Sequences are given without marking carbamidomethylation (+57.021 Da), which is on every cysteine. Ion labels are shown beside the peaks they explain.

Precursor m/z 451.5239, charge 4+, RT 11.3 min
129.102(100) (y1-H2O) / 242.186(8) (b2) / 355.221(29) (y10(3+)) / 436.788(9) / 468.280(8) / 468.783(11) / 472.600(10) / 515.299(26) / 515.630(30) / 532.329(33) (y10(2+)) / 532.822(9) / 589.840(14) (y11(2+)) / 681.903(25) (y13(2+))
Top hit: LKQAALDARPKPPRGGK - high, 90%
Monoisotopic mass: 1802.0639 Da | Intensity explained: 67% | Bond coverage: 4 of 16 | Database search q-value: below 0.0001 | Taxon: Caulobacter vibrioides | Neutral mass: 1802.066 Da | Residues the ladder does not order: L1-K2, Q3-A4, A5-L6, A8-K17

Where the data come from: Biological source: Caulobacter vibrioides. Protein digestion was performed with trypsin. Spectra were recorded on Q Exactive Plus using HCD fragmentation.